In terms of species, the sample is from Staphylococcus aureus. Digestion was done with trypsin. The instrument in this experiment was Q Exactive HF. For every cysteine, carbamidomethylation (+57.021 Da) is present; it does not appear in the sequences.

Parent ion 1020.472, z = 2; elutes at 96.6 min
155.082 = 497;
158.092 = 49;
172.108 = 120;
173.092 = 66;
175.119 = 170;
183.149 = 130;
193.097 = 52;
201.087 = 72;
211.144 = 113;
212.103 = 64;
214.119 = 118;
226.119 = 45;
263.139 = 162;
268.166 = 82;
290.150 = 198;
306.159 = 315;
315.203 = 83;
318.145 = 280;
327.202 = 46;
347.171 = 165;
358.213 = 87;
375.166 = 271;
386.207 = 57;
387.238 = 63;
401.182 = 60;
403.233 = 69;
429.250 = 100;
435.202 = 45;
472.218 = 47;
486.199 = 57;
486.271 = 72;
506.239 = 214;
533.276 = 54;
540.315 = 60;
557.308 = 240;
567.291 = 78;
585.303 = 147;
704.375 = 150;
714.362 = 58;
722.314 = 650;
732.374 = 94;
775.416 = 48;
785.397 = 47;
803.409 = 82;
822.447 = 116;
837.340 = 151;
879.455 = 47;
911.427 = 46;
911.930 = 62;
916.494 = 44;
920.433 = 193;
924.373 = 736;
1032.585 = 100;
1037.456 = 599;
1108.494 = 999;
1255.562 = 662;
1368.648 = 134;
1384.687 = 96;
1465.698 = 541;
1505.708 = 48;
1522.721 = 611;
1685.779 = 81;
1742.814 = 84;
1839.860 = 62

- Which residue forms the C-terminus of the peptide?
  R, arginine.

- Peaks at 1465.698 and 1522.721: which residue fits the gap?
  The gap comes to 57.023. The residue that fits is glycine (G), residue mass 57.021.

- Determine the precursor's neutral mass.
  Result 2038.929 Da; calc: (m/z − 1.00728) × 2.

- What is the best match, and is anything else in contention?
  AEPGYGPLFAISDSEAEMR
Match confidence: 0.99

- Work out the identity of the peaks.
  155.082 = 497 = internal PG;
158.092 = 49 = y1-NH3;
172.108 = 120 = none;
173.092 = 66 = a2;
175.119 = 170 = y1;
183.149 = 130 = internal PL-CO;
193.097 = 52 = none;
201.087 = 72 = b2;
211.144 = 113 = internal PL;
212.103 = 64 = none;
214.119 = 118 = none;
226.119 = 45 = none;
263.139 = 162 = none;
268.166 = 82 = internal GPL;
290.150 = 198 = none;
306.159 = 315 = y2;
315.203 = 83 = none;
318.145 = 280 = internal PGY;
327.202 = 46 = none;
347.171 = 165 = none;
358.213 = 87 = internal PLF;
375.166 = 271 = internal PGYG;
386.207 = 57 = none;
387.238 = 63 = none;
401.182 = 60 = none;
403.233 = 69 = none;
429.250 = 100 = internal PLFA;
435.202 = 45 = y3;
472.218 = 47 = internal PGYGP;
486.199 = 57 = none;
486.271 = 72 = none;
506.239 = 214 = y4;
533.276 = 54 = none;
540.315 = 60 = none;
557.308 = 240 = none;
567.291 = 78 = none;
585.303 = 147 = internal PGYGPL;
704.375 = 150 = none;
714.362 = 58 = none;
722.314 = 650 = y6;
732.374 = 94 = none;
775.416 = 48 = none;
785.397 = 47 = none;
803.409 = 82 = none;
822.447 = 116 = none;
837.340 = 151 = y7;
879.455 = 47 = none;
911.427 = 46 = y17-H2O++;
911.930 = 62 = y17-H2O++ isotope;
916.494 = 44 = none;
920.433 = 193 = y17++;
924.373 = 736 = y8;
1032.585 = 100 = none;
1037.456 = 599 = y9;
1108.494 = 999 = y10;
1255.562 = 662 = y11;
1368.648 = 134 = y12;
1384.687 = 96 = none;
1465.698 = 541 = y13;
1505.708 = 48 = none;
1522.721 = 611 = y14;
1685.779 = 81 = y15;
1742.814 = 84 = y16;
1839.860 = 62 = y17

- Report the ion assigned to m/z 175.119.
  That peak, m/z 175.119, is y1: the last residue (R), charge 1+.